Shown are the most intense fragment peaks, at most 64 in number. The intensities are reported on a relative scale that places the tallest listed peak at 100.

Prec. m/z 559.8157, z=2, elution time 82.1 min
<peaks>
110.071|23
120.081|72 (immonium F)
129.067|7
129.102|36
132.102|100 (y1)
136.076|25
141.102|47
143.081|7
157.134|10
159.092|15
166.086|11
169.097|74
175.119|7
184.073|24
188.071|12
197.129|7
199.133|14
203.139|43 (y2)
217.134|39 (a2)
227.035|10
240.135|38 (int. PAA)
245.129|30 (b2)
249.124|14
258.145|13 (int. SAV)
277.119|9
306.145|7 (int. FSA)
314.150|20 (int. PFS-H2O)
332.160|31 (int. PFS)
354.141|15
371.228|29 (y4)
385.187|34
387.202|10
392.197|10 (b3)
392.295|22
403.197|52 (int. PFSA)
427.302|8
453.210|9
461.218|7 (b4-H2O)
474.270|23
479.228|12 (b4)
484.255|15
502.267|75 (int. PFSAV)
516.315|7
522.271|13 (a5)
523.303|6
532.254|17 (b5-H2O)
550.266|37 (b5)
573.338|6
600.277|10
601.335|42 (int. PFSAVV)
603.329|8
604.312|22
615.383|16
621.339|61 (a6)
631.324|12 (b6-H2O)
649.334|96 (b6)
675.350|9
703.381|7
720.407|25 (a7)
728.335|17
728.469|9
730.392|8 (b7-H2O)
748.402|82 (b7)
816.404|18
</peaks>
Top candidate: FPFSAVVPAAL (0.99)
PTMs: none
Elemental formula: C56H83N11O13
Monoisotopic mass: 1117.6172 Da
Cleavages seen: 8 of 10
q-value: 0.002
Taxon: Homo sapiens

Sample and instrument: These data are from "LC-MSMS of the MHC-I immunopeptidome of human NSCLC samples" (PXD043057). Taxon: Homo sapiens. Sample conditions: material: lung tumor tissue; clinical group: non-small cell lung carcinoma; extract: MHC class I immunoprecipitation (W6/32), eluted peptides. Data were acquired on peptides that had not been treated with a protease. Data acquired on orbitrap.